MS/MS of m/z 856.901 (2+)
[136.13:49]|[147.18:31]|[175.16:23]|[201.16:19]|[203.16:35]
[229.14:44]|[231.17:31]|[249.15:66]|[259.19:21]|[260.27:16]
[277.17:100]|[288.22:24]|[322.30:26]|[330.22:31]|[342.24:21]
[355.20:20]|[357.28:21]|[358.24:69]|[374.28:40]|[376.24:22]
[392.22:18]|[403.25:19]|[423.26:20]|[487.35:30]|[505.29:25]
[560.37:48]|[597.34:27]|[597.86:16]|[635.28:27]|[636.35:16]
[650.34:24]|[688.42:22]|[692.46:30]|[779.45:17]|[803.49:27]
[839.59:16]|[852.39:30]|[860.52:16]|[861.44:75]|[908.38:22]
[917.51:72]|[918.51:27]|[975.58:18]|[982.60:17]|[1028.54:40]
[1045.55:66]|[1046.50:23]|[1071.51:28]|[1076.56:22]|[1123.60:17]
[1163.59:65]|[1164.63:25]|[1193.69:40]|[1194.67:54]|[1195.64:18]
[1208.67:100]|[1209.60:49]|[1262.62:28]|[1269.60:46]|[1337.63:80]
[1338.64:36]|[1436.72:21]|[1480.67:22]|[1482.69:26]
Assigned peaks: y1 (147.18), y2 (260.27), y3 (374.28), y4 (560.37), y5 (688.42), y6 (803.49), y7 (917.51), y8 (1045.55), y9 (1208.67), y10 (1337.63), y11 (1436.72), b2 (277.17), b3 (376.24), b4 (505.29), y3-NH3 (357.28), b2-H2O (259.19), b3-H2O (358.24), b4-H2O (487.35), b5-H2O (650.34), b6-NH3 (779.45), a2 (249.15), imm(Y) (136.13), y7 iso1 (918.51), y8 iso1 (1046.50), y9 iso1 (1209.60), y10 iso1 (1338.64)
Interpretation: EFVEYQNDQWNLK (0.99)
Theoretical neutral mass: 1711.7842 Da | Explained intensity: 51% | Cleavages seen: 11 of 12 | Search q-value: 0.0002 | Protein: Streptogramin lyase (Nmar_1671, A9A1Q2) | Position in protein: 126-138 | Taxon: Nitrosopumilus maritimus | Neutral mass: 1711.787 Da

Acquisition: Species sampled: Nitrosopumilus maritimus SCM1. The sample: strain: SCM1; material: whole cells; medium: trace metal clean medium with 1 mM ammonia. The digesting enzyme was trypsin. Mass spectrometer: Orbitrap Fusion. Fragment masses are of low resolution, good to about 0.5 m/z.